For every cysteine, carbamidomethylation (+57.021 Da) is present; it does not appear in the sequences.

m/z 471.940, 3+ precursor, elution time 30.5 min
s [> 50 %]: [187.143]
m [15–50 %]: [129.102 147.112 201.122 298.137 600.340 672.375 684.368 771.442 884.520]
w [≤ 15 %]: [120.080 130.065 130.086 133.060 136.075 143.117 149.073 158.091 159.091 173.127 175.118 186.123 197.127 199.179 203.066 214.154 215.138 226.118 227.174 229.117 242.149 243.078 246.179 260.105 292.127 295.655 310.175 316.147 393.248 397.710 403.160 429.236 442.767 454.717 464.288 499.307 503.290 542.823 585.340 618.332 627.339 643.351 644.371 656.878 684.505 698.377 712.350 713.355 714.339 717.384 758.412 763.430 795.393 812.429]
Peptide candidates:
1) TIDSLIVSRPGQK, near certain, 99%
Mods: none
Monoisotopic mass: 1412.7987 Da
Bonds covered: 9 of 12
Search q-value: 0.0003
From protein: SRP54-type proteins GTP-binding domain-containing protein (CELE_F38A1.8, G4RYA5)
Residues: 153-165
Protein's organism: Caenorhabditis elegans
Precursor neutral mass: 1412.798 Da
Peak identities: a2 = 187.143, y7 = 771.442, int. SL = 201.122, y6 = 672.375, y11++ = 600.340, int. IDS-H2O = 298.137, y8 = 884.520, y1 = 147.112, y1-H2O = 129.102, int. IDS = 316.147, int. LI-CO = 199.179, b2 = 215.138, y8++ = 442.767, b2-H2O = 197.127, y1-NH3 = 130.086, y10++ = 542.823, y9++ = 499.307, int. DS = 203.066, int. ID = 229.117, int. LI = 227.174, y12++ = 656.878, int. SL-CO = 173.127, y5 = 585.340

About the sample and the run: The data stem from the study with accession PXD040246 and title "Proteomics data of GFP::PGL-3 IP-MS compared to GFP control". The sample comes from Caenorhabditis elegans. Conditions of this sample: material: embryos; treatment: heat stress (26 °C); extract: GFP-Trap immunoprecipitation. For digestion, trypsin was used. Fragmentation: HCD; instrument: Orbitrap Exploris 480.